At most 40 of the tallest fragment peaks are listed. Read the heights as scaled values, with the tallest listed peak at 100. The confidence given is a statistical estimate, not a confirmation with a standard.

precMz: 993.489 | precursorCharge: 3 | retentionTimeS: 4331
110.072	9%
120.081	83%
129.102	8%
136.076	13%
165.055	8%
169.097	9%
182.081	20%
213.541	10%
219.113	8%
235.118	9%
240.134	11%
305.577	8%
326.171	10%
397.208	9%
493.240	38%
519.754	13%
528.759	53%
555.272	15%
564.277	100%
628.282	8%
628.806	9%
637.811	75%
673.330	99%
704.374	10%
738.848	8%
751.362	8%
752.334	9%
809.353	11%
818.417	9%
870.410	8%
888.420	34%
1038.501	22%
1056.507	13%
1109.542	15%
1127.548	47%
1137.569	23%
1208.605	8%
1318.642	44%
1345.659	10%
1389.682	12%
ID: HPPLAAADDPAAFAMLAPLDALGHNYGVY (prob. 90%)
Modifications: none
Elemental formula: C137H200N34O39S
Monoisotopic mass: 2977.4433 Da
Share of listed intensity explained: 89%
Backbone bonds with an ion: 13 of 28
Source protein: Cartilage intermediate layer protein 2 (Cilp2, D3Z7H8)
Residues: 1040-1068
Precursor neutral mass: 2977.445 Da
Cleavage: one end was not made by the enzyme
Matched peaks:
- 110.072: H immonium
- 120.081: F immonium
- 136.076: Y immonium
- 169.097: int(PA)
- 182.081: y1
- 219.113: int(AF)
- 235.118: b2
- 240.134: int(PAA)
- 326.171: int(PLD)
- 397.208: int(APLD)
- 493.240: b10++
- 519.754: b11-H2O++
- 528.759: b11++
- 555.272: b12-H2O++
- 564.277: b12++
- 628.806: b13-H2O++
- 637.811: b13++
- 673.330: b14++
- 738.848: b15++
- 752.334: y6
- 809.353: y7
- 870.410: b9-H2O
- 888.420: b9
- 1038.501: b11-H2O
- 1056.507: b11
- 1109.542: b12-H2O
- 1127.548: b12
- 1318.642: y12
- 1345.659: b14
- 1389.682: y13

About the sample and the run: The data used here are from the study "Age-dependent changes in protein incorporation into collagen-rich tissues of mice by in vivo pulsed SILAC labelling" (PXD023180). Species: Mus musculus. Sample details: treatment: pulsed SILAC heavy lysine diet. Cleavage enzyme: trypsin. Note that fragmentation was by HCD.